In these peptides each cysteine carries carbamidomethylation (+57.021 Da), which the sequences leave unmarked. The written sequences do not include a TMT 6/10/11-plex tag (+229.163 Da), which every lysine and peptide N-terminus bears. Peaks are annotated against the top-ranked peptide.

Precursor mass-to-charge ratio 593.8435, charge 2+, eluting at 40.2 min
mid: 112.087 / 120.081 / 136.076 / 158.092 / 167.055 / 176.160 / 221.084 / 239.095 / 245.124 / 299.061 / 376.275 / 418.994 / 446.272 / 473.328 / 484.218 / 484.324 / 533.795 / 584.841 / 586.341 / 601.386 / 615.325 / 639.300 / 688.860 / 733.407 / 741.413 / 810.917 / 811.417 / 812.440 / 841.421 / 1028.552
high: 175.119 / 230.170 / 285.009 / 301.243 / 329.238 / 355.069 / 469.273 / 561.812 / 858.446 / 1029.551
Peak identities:
m/z 175.119: y1
m/z 446.272: y4
m/z 858.446: y7
m/z 329.238: b1
m/z 741.413: b4
m/z 158.092: y1-17
m/z 245.124: y2-17
m/z 841.421: y7-17
m/z 301.243: a1
m/z 584.841: p-18^2+
m/z 484.218: internal PWEA
m/z 112.087: immonium R-17
m/z 230.170: cleaved tag
Matches:
- VPWEALSR [99%]
Mods: only the fixed ones
Chemical formula: C52[13C]4H88N13[15N]O14
Calculated mass: 1185.6709 Da
Mass error: +1.3 ppm
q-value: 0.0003
Protein match: Universal stress protein (DQK91_17835, A0A6P1ZDL4)
Residues: 13-20
Protein's organism: Oceanidesulfovibrio marinus
Residues the ladder does not order: P2-E4, A5-S7

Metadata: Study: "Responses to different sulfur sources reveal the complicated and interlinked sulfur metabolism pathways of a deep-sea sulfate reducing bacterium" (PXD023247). The sample was obtained from Oceanidesulfovibrio marinus. Sample conditions: run type: fraction series; strain: CS1; material: cells. Enzymatic digestion was performed using trypsin. MS2 spectra: HCD, acquired on Q Exactive Plus.